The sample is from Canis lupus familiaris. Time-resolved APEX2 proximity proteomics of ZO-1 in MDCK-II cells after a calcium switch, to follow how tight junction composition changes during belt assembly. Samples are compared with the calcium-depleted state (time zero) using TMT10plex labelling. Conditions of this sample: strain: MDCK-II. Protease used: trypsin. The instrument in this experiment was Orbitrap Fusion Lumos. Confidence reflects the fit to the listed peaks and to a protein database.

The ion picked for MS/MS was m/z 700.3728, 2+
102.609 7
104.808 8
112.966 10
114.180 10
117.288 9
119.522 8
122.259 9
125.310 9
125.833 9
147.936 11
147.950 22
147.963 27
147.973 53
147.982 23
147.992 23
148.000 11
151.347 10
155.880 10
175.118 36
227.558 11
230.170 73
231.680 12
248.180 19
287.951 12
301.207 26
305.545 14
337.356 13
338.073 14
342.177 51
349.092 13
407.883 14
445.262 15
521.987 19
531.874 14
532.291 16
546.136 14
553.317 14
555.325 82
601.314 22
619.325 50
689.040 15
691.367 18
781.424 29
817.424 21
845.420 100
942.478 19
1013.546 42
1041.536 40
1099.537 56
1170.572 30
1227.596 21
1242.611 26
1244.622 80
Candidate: [TMT6plex]-AGSSSPEPVPSR
Confidence in the match: 0.99
PTMs: a TMT 6/10/11-plex tag on the N-terminus
Elemental formula: C56[13C]4H99N16[15N]O21
Monoisotopic mass: 1398.7306 Da
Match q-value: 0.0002
Protein: Transforming acidic coiled-coil containing protein 1 (TACC1, A0A8C0N328)
Location: 405-416
Organism: Canis lupus
Neutral mass: 1398.731 Da
Matched peaks:
102.609 7 ?
104.808 8 ?
112.966 10 ?
114.180 10 ?
117.288 9 ?
119.522 8 ?
122.259 9 ?
125.310 9 ?
125.833 9 ?
147.936 11 ?
147.950 22 ?
147.963 27 ?
147.973 53 ?
147.982 23 ?
147.992 23 ?
148.000 11 ?
151.347 10 ?
155.880 10 ?
175.118 36 y1+
227.558 11 ?
230.170 73 tag ion
231.680 12 ?
248.180 19 ?
287.951 12 ?
301.207 26 b1+
305.545 14 ?
337.356 13 ?
338.073 14 ?
342.177 51 y3-NH3+
349.092 13 ?
407.883 14 ?
445.262 15 b3+
521.987 19 ?
531.874 14 ?
532.291 16 b4+
546.136 14 ?
553.317 14 ?
555.325 82 y5+
601.314 22 b5-H2O+
619.325 50 b5+
689.040 15 ?
691.367 18 precursor-H2O++
781.424 29 y7+
817.424 21 a7+
845.420 100 b7+
942.478 19 b8+
1013.546 42 a9+
1041.536 40 b9+
1099.537 56 y11+
1170.572 30 ?
1227.596 21 ?
1242.611 26 ?
1244.622 80 ?